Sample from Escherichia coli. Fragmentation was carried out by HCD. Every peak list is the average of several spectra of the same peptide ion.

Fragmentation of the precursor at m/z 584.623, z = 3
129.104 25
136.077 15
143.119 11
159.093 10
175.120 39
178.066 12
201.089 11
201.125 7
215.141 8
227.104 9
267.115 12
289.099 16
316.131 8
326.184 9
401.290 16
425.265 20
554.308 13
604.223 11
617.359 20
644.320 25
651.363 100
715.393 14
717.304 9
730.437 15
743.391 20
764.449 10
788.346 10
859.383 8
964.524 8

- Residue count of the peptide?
  It contains 14 residues.

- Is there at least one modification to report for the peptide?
  Yep: carbamidomethylation on C1.

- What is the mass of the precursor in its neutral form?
  Multiplying (m/z − 1.00728) by 3 gives a neutral mass of 1750.847 Da.

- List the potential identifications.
  1. C(cam)QWELAAELPEIHR, 0.99

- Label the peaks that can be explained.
  651.36 [y5], 175.12 [y1], 425.27 [y3], 289.10 [b2], 554.31 [y4], 604.22 [b4], 201.09 [internal-AE], 764.45 [y6], 788.35 [b6], 159.09 [imm(W)], 227.10 [internal-PE], 326.18 [y5++], 717.30 [b5], 964.52 [y8], 859.38 [b7], 316.13 [internal-WE]

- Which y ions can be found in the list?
  y1, y3, y4, y5, y6 and y8.

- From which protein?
  HTH-type transcriptional regulator MalT (malT, P06993), residues 332 to 345.

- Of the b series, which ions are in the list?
  b2, b4, b5, b6 and b7.

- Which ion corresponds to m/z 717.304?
  m/z 717.304 corresponds to b5, i.e. the first 5 residues (CQWEL), charge 1+.